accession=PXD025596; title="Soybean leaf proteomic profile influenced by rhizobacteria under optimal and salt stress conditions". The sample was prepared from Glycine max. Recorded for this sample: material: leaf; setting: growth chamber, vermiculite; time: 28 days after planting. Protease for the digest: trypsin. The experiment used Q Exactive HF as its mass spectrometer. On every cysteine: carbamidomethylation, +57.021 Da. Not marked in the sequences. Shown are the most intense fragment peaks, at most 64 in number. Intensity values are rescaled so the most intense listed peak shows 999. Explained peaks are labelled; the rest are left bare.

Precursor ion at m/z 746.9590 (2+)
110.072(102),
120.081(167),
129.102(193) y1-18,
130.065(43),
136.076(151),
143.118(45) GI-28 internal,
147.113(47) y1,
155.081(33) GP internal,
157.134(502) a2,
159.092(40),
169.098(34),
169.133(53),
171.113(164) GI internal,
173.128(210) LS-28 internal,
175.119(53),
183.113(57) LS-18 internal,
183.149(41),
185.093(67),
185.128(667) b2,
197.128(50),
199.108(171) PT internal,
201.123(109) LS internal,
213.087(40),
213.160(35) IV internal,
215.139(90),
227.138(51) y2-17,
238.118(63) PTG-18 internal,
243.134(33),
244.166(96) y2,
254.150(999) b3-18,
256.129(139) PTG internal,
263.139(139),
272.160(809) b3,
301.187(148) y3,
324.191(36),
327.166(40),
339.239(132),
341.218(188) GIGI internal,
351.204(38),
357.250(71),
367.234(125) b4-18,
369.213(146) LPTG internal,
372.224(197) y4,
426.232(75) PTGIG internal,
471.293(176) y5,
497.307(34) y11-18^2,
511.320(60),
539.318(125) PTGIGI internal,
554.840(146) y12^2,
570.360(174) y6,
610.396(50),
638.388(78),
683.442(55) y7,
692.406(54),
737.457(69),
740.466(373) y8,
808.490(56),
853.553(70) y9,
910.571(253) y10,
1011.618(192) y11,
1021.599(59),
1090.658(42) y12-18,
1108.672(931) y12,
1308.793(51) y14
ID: ALSLPTGIGIVVAGPK
P(correct): 99%
Modified residues: none
Molecular formula: C69H121N17O19
Precursor mass error: +0.7 ppm
Matched intensity: 81%
Residues the ladder does not order: A1-L2